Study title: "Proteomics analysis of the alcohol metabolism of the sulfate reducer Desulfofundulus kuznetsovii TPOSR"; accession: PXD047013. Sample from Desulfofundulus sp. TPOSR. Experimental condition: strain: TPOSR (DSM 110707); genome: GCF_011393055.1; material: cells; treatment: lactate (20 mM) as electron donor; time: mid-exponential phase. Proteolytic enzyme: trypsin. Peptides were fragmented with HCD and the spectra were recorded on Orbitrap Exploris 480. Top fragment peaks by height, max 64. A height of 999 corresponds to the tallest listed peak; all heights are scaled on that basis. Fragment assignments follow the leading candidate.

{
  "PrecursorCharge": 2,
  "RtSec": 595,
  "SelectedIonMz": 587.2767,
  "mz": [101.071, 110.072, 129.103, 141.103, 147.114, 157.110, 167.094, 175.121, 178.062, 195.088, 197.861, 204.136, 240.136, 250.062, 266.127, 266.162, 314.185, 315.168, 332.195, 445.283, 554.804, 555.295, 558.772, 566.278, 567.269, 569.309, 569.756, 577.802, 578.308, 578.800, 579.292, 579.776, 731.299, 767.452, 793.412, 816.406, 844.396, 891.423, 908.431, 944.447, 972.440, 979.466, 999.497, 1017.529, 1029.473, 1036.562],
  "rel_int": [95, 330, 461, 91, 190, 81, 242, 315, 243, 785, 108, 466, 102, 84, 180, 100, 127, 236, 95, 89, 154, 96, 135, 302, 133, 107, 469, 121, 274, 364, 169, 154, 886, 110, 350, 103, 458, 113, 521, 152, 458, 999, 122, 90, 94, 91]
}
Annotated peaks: 979.47 is y8, 195.09 is b2, 908.43 is y7, 793.41 is y6, 110.07 is imm H, 175.12 is y1, 566.28 is y4, 167.09 is a2, 266.13 is b3, 558.77 is y9^2, 157.11 is y1-H2O
Matches:
  GHADNIYNNR (prob. 0.99)
Modifications: none; Molecular formula: C48H72N18O17; Calculated mass: 1172.5323 Da; Precursor error: +5.6 ppm; Bonds covered: 6 of 9; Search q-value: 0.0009; Protein: Ribonuclease H (rnhA, A0A1M6J4T1); Observed mass: 1172.539 Da; Order not shown by the fragments: N5-I6, Y7-N9